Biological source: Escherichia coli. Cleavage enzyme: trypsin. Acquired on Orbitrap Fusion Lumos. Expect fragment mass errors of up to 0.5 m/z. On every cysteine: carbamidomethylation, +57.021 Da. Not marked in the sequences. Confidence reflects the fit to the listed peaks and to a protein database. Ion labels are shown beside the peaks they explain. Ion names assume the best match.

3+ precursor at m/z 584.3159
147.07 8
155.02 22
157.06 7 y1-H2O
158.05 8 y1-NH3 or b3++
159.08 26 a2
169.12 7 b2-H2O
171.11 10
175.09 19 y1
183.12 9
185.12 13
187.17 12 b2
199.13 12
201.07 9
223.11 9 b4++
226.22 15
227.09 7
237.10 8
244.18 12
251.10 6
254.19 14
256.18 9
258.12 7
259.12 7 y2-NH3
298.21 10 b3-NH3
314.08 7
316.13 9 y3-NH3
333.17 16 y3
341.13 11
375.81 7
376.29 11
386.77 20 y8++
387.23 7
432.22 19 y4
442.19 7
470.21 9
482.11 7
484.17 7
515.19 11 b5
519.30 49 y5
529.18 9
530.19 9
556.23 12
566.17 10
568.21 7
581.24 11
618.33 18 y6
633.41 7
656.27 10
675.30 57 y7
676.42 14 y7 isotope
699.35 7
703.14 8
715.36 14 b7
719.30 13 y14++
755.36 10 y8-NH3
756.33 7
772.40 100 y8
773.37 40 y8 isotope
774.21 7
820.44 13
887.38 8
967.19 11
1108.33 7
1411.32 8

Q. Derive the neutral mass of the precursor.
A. Mass (neutral) 1749.926 Da, computed as (m/z − 1.00728) × 3.

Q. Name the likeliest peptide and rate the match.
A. SVKEALSYTPGVSVGTR - confident

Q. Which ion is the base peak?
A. For m/z 772.40, the assignment is y8: the last 8 residues (PGVSVGTR), charge 1+.